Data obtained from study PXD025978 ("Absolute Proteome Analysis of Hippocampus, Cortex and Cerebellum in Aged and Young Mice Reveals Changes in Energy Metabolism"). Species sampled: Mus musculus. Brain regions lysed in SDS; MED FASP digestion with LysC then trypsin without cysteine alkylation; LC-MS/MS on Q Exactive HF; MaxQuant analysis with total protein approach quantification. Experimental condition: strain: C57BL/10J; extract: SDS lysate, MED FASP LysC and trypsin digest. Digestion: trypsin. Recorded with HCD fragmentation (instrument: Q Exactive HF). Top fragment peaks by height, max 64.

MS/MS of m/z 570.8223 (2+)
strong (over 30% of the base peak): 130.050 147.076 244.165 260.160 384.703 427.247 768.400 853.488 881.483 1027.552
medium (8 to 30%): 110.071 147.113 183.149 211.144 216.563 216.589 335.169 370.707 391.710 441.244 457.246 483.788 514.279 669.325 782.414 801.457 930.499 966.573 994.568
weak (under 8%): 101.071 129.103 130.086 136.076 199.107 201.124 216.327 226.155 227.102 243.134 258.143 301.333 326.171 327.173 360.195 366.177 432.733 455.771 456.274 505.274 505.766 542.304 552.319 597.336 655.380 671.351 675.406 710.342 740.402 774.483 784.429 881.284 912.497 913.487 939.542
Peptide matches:
1. LPETRGQVLQ | almost certain, 99%
Modifications: none
Chemical formula: C49H85N15O16
Calculated monoisotopic mass: 1139.6299 Da
Precursor mass error: +0.2 ppm
Bond coverage: 7 of 9
Protein match: Synaptic vesicle glycoprotein 2A (Sv2a, Q9JIS5)
Measured neutral mass: 1139.630 Da
Stretches of unproven order: T4-R5, G6-Q7
Explained peaks:
* 147.076 = y1
* 881.483 = b8
* 130.050 = y1-NH3
* 260.160 = y2
* 853.488 = a8
* 1027.552 = y9
* 514.279 = y9(2+)
* 441.244 = b8(2+)
* 930.499 = y8
* 994.568 = b9
* 966.573 = a9
* 782.414 = b7
* 183.149 = a2
* 801.457 = y7
* 391.710 = b7(2+)
* 211.144 = b2
* 505.766 = y9-NH3(2+)
* 227.102 = internal PE
* 243.134 = y2-NH3
* 784.429 = y7-NH3
* 101.071 = Imm-Q
* 505.274 = y9-H2O(2+)
* 432.733 = b8-NH3(2+)
* 199.107 = internal PE-CO
* 597.336 = b5
* 912.497 = y8-H2O